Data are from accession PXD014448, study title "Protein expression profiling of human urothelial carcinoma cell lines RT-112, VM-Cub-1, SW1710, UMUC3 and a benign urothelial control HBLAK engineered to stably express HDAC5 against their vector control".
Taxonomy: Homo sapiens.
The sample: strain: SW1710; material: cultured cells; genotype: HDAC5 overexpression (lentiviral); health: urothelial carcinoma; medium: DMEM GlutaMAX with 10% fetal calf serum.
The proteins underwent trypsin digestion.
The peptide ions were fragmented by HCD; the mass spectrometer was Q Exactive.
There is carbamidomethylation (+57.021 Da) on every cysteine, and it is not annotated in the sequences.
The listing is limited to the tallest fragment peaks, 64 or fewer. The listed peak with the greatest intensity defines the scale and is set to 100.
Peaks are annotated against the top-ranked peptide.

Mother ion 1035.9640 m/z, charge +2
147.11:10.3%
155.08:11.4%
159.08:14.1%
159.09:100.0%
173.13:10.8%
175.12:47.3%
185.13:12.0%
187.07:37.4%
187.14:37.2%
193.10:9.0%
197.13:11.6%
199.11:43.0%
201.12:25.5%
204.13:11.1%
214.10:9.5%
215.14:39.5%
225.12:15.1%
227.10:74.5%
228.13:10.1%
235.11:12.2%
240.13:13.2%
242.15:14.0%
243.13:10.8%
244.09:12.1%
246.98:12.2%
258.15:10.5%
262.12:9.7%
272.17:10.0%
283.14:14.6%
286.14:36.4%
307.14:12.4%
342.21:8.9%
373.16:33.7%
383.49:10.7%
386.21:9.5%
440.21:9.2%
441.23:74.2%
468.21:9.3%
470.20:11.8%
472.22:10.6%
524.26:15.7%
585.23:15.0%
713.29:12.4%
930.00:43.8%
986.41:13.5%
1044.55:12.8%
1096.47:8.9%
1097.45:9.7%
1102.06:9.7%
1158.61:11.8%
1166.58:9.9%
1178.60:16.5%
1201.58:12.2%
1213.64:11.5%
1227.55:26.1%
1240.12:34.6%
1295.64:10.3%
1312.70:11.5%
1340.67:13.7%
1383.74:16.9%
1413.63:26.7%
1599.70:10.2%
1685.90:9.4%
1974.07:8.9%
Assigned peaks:
147.11,y1 +K
307.14,y2 +C
470.20,y3 +Y
585.23,y4 +D
713.29,y5 +Q
986.41,y7 +CI
1227.55,y9 +LQ
1413.63,y10 +W
1599.70,y11 +W
187.07,b2 +DA
286.14,b3 +V
472.22,b4 +W
159.08,a2
258.15,a3
159.09,imm. W
Likeliest peptide: DAVWWWLQCIQDYCK
Posterior probability: 0.99
Modifications: only the fixed ones
Monoisotopic mass: 2069.9128 Da
Precursor mass error: +0.3 ppm
Matched intensity: 28%
Bond coverage: 11 of 14
Protein's organism: Homo sapiens